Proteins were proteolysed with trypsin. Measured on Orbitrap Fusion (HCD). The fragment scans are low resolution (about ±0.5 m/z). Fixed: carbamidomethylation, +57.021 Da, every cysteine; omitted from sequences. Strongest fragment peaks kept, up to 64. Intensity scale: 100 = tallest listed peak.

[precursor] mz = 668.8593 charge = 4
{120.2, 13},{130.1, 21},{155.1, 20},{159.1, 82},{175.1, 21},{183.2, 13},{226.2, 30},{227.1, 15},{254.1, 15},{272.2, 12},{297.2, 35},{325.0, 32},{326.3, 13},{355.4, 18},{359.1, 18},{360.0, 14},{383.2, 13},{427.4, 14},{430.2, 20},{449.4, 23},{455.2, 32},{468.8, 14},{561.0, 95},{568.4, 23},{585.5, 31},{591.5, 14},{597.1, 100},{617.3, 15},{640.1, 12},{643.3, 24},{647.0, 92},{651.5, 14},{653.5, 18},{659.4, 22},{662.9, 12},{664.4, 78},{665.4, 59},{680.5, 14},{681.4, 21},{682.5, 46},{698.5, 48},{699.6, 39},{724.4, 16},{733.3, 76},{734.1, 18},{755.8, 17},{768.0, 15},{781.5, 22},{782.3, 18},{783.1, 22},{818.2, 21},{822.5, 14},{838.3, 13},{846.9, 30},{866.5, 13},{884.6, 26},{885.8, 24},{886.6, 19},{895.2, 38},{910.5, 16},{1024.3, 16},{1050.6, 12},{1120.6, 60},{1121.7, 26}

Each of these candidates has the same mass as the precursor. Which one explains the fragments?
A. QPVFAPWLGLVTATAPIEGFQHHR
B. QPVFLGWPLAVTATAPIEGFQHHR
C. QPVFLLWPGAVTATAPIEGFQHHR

Answer: C
Ion types: b and y; matched: 17 for A, 18 for B and 24 for C.

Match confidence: 0.99
Assignments:
| m/z | ion |
|---|---|
| 120.2 | immonium F |
| 159.1 | immonium W |
| 175.1 | y_1 |
| 226.2 | b_2 |
| 297.2 | a_3 |
| 449.4 | y_3 |
| 561.0 | y_9^2+ |
| 568.4 | b_5-NH3 |
| 585.5 | b_5 |
| 597.1 | y_17^3+ |
| 659.4 | y_18^3+ |
| 664.4 | precursor-H2O^4+ |
| 680.5 | b_6-H2O |
| 682.5 | y_12^2+ |
| 698.5 | b_6 |
| 724.4 | y_5 |
| 733.3 | y_13^2+ |
| 768.0 | b_15-H2O^2+ |
| 781.5 | y_6 |
| 818.2 | y_15^2+ |
| 866.5 | b_7-H2O |
| 884.6 | b_7 |
| 895.2 | y_17^2+ |
| 910.5 | y_7 |
| 1120.6 | y_9 |
| 1121.7 | y_9 13C |